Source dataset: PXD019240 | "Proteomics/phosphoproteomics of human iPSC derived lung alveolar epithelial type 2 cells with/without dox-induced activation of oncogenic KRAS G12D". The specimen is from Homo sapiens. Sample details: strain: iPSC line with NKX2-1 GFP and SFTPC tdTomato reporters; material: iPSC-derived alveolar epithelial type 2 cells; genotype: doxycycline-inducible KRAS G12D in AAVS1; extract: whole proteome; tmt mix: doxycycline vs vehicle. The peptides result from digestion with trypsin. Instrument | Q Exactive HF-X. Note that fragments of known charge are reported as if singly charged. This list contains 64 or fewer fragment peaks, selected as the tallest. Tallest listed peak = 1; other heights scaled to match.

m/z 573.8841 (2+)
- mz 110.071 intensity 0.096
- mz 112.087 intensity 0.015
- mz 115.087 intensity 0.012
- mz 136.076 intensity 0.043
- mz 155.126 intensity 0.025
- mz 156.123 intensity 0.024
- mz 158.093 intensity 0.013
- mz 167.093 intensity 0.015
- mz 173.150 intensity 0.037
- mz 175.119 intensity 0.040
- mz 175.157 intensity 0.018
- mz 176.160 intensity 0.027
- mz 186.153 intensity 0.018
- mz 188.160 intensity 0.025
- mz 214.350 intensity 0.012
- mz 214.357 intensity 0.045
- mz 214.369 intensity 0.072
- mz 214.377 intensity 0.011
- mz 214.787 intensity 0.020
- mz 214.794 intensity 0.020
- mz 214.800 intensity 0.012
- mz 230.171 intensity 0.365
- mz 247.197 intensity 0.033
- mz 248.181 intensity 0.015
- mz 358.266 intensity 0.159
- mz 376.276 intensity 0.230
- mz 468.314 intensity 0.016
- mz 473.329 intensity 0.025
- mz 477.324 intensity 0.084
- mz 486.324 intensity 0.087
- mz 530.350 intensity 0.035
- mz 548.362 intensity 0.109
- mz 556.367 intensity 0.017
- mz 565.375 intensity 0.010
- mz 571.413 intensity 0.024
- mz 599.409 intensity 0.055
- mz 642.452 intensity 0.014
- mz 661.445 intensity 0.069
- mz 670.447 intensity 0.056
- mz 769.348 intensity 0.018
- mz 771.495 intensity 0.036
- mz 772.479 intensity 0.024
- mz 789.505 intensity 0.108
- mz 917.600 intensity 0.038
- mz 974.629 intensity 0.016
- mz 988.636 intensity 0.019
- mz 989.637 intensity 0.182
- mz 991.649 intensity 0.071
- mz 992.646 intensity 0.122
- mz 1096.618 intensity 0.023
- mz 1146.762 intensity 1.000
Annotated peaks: {"a2": 115.087, "cleaved tag": 230.171, "y1-H2O": 358.266, "y1": 376.276, "y2": 477.324, "y3-H2O": 530.350, "y3": 548.362, "prec-NH3^2+": 565.375, "a4": 571.413, "b4": 599.409, "a5": 642.452, "b5": 670.447, "b6": 771.495, "prec": 1146.762}
Proposed sequence: AAK[TMT6plex]VATK[TMT6plex]
How sure: 0.85
Elemental formula: C46[13C]8H97N11[15N]2O13
Explained intensity: 60%
Cleavages seen: 3 of 6
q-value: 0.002
Protein: PHD finger protein 3 (PHF3, Q92576)
Residues: 955-961
Species: Homo sapiens